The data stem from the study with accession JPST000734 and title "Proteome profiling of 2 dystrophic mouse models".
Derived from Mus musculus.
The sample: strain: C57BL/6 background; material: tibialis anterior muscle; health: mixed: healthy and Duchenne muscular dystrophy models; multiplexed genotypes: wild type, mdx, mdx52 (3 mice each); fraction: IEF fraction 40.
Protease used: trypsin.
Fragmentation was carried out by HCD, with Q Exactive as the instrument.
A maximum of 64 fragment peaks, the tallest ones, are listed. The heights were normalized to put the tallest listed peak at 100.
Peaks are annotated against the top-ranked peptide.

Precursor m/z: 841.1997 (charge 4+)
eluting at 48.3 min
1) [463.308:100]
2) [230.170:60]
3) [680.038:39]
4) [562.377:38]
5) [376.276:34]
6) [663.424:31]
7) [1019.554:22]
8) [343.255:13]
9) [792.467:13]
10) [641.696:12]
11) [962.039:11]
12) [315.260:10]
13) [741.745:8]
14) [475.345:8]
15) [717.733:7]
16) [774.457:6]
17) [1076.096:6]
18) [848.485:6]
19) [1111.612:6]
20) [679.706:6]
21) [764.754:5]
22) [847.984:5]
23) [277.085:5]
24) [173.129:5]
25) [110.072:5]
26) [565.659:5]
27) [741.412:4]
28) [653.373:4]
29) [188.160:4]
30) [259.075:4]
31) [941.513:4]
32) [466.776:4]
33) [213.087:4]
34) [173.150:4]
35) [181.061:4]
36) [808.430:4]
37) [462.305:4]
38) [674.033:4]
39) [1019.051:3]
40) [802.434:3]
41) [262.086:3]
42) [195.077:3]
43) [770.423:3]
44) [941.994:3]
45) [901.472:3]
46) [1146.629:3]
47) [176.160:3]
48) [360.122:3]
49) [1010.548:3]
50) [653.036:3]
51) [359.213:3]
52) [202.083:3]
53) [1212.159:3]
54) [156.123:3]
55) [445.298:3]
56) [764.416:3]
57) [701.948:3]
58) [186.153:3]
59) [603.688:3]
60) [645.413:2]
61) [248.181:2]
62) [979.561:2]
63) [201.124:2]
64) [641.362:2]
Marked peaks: [(376.276, "y1+ +K[TMT6plex]"), (463.308, "y2+ +S"), (562.377, "y3+ +V"), (663.424, "y4+ +T"), (792.467, "y5+ +E"), (359.213, "b1+ +[TMT6plex]-E"), (466.776, "b4++ +K[TMT6plex]SE"), (701.948, "b6++ +LK[TMT6plex]"), (847.984, "b8++ +M[Dioxidation]E"), (565.659, "b8+++"), (962.039, "b10++ +ID"), (641.696, "b10+++"), (1019.554, "b11++ +D"), (680.038, "b11+++"), (1076.096, "b12++ +L"), (717.733, "b12+++"), (1111.612, "b13++ +A"), (741.412, "b13+++"), (770.423, "b14+++ +S"), (1212.159, "b15++ +N"), (808.430, "b15+++"), (445.298, "y2-H2O+"), (645.413, "y4-H2O+"), (774.457, "y5-H2O+"), (1010.548, "b11-H2O++"), (173.129, "TV-CO internal"), (201.124, "TV internal"), (202.083, "SN internal"), (259.075, "M[Oxidation]E-H2O internal"), (262.086, "NM[Oxidation] internal"), (277.085, "M[Oxidation]E internal"), (230.170, "whole tag"), (741.745, "b13+++ isotope"), (848.485, "b8++ isotope")]
Best hit: [TMT6plex]-EK[TMT6plex]SELK[TMT6plex]M[Dioxidation]EIDDLASNM[Oxidation]ETVSK[TMT6plex], probability 85%
Calculated mass: 3360.7816 Da | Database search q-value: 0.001 | Organism: Mus musculus | Neutral mass: 3360.770 Da | Residues the ladder does not order: K2-E4, L5-K6, M7-E8, I9-D10